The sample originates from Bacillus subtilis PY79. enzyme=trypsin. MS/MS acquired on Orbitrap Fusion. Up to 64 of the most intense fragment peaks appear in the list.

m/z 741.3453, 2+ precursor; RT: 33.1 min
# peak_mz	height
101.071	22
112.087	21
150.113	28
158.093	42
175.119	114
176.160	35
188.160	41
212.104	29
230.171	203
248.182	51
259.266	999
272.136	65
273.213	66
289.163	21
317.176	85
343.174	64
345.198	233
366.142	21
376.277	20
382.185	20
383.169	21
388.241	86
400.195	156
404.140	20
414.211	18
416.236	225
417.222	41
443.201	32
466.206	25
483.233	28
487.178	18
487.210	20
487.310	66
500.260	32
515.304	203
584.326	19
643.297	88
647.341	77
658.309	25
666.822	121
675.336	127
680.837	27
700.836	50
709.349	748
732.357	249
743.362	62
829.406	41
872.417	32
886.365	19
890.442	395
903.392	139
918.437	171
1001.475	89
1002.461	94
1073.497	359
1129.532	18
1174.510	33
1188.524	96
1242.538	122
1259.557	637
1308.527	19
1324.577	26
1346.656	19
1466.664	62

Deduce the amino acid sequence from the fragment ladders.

The precursor, m/z 741.3453 with charge state 2+, has neutral mass 1480.676 Da.

For the y series, read from the C-terminus and start from water plus a proton (19.018):
y1 175.119: +156.101 = R
y2 289.163: +114.044 = N
y3 417.222: +128.059 = Q
Whole peptide (MH+) minus the last y ion: 1064.46 = an open gap

b series read N-terminus first; origin at a proton (1.007):
b1 345.198: +344.191 = D with the terminal +229.16
b2 416.236: +71.038 = A
b3 515.304: +99.068 = V
b4 675.336: +160.032 = C(+57.02)
b5 732.357: +57.021 = G
b6 918.437: +186.080 = W

Joining the ladders at b 918.437 and y 417.222: 147.03 = M(+15.99)

The matching peptide is (+229.16)-DAVC(+57.02)GWM(+15.99)QNR; 1480.675 Da is its calculated mass.

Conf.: 99%
Fragment ions: imm. Q at 101.071; imm. R-NH3 at 112.087; y1-NH3 at 158.093; y1 at 175.119; whole tag at 230.171; y2-NH3 at 272.136; y2 at 289.163; b1 at 345.198; a2 at 388.241; y3-NH3 at 400.195; C(+57.02)GW internal at 404.140; b2 at 416.236; y3 at 417.222; a3 at 487.310; y4-CH4SO at 500.260; b3 at 515.304; a4 at 647.341; b4 at 675.336; p-CH4SO²⁺ at 709.349; b5 at 732.357; y6-CH4SO at 743.362; a6 at 890.442; y7-CH4SO at 903.392; b6 at 918.437; b7-CH4SO at 1001.475; y8-CH4SO at 1002.461; y9-CH4SO at 1073.497; b8-CH4SO at 1129.532